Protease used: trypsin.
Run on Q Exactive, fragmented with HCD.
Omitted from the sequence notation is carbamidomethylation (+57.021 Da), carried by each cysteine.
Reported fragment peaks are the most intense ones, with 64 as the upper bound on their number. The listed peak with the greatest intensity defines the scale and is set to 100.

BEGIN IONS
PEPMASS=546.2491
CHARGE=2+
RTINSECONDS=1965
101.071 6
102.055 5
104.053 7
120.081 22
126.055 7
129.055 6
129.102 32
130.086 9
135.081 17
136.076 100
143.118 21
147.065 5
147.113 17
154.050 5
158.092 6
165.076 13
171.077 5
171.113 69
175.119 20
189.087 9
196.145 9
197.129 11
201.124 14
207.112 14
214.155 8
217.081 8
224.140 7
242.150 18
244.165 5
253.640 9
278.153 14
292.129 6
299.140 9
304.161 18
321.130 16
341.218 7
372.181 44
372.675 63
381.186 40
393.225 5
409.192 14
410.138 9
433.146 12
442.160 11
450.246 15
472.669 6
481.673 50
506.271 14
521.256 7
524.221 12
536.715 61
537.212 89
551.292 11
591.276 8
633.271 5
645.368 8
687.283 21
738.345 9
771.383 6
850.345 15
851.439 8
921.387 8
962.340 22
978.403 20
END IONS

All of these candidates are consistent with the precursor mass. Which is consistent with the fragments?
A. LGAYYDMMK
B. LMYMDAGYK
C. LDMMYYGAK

Answer A: LGAYYDMMK. Number of matched b and y ions: 10 for A, 2 for B and 2 for C.

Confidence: 99%
Ions assigned:
  104.053 imm M
  129.102 y1-H2O
  130.086 y1-NH3
  136.076 imm Y
  143.118 a2
  147.113 y1
  171.113 b2
  214.155 a3
  224.140 b3-H2O
  242.150 b3
  278.153 y2
  292.129 int GAY
  409.192 y3
  410.138 int YDM
  442.160 int YYD
  524.221 y4
  687.283 y5
  850.345 y6
  921.387 y7
  978.403 y8